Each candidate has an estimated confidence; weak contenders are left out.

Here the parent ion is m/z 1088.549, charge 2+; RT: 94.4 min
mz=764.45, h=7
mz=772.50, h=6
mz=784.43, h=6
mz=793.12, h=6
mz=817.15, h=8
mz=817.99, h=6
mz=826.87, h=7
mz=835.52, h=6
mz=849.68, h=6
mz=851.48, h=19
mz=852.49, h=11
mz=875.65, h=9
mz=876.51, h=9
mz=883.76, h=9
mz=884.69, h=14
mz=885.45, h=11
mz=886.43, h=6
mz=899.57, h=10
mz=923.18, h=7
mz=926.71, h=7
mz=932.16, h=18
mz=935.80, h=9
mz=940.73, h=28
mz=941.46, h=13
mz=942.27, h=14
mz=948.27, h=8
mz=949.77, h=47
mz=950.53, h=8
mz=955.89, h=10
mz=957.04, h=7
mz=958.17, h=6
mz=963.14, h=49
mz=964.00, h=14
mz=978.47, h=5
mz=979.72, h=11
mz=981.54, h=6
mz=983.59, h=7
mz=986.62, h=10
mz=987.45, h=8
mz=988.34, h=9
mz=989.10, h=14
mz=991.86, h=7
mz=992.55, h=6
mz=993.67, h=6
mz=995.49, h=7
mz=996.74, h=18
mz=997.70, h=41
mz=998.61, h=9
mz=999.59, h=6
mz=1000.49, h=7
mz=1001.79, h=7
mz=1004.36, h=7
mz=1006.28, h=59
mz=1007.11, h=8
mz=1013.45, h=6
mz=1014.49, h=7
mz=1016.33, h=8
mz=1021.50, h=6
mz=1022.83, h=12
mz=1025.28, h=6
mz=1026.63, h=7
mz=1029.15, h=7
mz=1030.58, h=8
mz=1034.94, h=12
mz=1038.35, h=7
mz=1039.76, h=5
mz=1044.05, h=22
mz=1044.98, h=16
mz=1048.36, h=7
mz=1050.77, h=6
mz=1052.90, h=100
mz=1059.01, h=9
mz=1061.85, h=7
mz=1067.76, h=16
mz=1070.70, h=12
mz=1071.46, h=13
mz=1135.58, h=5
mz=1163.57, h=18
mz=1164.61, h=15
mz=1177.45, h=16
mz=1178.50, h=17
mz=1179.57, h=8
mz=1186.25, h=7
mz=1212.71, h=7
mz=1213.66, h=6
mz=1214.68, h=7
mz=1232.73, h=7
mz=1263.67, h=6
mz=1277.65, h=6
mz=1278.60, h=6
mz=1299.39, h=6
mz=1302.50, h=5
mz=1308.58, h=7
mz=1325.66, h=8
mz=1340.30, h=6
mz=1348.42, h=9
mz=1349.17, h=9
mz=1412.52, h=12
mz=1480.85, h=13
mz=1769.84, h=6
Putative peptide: ITVIDQNDNPSQSRTVEIF, firm
Chemical formula: C93H150N26O34 | Bond coverage: 10 of 18 | Observed mass: 2175.083 Da | Termini: one end was not made by the enzyme
Peaks accounted for:
b18²⁺	1006.28
b17²⁺	949.77
y7	851.48
y16²⁺	932.16
y10	1163.57
y10 M+1	1164.61
b13	1412.52
y8	979.72
y7 M+1	852.49
b8	899.57
y15²⁺	875.65
b12	1325.66
b9-H2O	995.49
y6	764.45
b12-NH3	1308.58
b7	784.43
b9	1013.45
y11	1277.65

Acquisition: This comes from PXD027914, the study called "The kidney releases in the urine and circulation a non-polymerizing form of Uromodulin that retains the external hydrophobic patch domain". Organism(s): Homo sapiens. Recorded for this sample: method: Orbitrap Fusion Lumos, chymotrypsin digest, CID. The sample was digested using chymotrypsin. How were the ions fragmented? By CID. Expect fragment mass errors of up to 0.5 m/z.